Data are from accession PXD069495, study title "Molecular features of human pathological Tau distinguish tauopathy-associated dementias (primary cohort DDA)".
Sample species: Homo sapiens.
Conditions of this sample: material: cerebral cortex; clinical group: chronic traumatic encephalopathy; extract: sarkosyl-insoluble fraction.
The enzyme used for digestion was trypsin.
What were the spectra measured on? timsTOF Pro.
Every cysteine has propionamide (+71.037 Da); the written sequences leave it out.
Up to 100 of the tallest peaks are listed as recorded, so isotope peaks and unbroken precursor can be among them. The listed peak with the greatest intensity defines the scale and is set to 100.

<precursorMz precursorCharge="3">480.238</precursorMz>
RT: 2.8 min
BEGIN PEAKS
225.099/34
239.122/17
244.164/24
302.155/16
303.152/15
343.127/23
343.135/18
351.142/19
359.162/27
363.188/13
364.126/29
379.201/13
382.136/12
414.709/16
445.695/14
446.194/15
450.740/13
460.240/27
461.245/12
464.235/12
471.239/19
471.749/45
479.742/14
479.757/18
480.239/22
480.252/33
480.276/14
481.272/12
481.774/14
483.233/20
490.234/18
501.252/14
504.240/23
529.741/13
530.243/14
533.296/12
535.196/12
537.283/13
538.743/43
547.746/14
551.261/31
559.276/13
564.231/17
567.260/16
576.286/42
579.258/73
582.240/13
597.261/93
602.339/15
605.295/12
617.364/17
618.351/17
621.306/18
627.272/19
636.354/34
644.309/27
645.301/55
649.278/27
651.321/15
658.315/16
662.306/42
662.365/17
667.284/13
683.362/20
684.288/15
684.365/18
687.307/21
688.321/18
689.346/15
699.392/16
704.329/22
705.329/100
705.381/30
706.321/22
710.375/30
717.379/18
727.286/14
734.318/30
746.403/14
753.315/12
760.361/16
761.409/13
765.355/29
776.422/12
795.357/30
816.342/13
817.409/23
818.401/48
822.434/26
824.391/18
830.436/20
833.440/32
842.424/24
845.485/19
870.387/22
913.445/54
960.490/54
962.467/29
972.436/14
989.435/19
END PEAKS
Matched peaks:
- 244.164: y2 +PK
- 618.351: y6
- 705.381: y7 +S
- 842.424: y8 +H
- 551.261: y11++ +GSD
- 651.321: y13++ +SL
- 225.099: b2 +HS
- 597.261: b6
- 734.318: b7 +H
- 504.240: b10++ +SSV
- 547.746: b11++ +S
- 579.258: b6-H2O
- 445.695: b9-H2O++
- 989.435: b10-H2O
- 538.743: b11-H2O++
- 706.321: a7
- 446.194: b9-H2O++ isotope
Match: HSLGSDHSSVSTPK
Est. probability: 0.99
Elemental formula: C59H95N19O23
Intensity explained: 22%
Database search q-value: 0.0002
Protein match: Regulator of G-protein signaling 12 (RGS12, O14924)
Precursor neutral mass: 1437.692 Da